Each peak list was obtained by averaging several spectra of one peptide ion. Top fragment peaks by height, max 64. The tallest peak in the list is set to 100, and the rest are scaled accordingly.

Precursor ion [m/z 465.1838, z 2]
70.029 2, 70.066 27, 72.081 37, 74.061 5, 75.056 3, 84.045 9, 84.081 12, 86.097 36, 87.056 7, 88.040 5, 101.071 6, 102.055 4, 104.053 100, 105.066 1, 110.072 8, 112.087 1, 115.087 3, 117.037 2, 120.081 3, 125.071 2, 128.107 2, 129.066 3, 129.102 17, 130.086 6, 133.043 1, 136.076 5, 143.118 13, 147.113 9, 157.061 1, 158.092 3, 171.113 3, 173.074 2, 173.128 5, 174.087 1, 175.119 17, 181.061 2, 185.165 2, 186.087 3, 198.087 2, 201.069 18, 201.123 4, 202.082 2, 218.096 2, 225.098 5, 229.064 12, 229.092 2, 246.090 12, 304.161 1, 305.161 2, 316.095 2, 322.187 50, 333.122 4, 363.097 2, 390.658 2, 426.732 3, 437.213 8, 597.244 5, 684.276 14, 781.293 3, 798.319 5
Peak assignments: 175.12 y1 +R | 322.19 y2 +F | 437.21 y3 +D | 597.24 y4 +C(+57.02) | 684.28 y5 +S | 798.32 y6 +N | 246.09 b2 +MN | 333.12 b3 +S | 158.09 y1-NH3 | 305.16 y2-NH3 | 781.29 y6-NH3 | 390.66 y6-H2O++ | 229.06 b2-NH3 | 316.10 b3-NH3 | 218.10 a2 | 174.09 NS-CO internal | 202.08 NS internal | 363.10 SC(+57.02)D internal | 87.06 Imm-N | 88.04 Imm-D | 104.05 Imm-M | 112.09 Imm-R-NH3 | 120.08 Imm-F | 133.04 Imm-C(cam)
Suggested sequence: MNSC(+57.02)DFR (confidence 0.99)
Mods: carbamidomethylation on C4
Elemental formula: C36H56N12O13S2
Calculated mass: 928.3531 Da
Bonds covered: 6 of 6
Species: Escherichia coli

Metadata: The biological source of the sample is Escherichia coli. Fragmentation technique: HCD.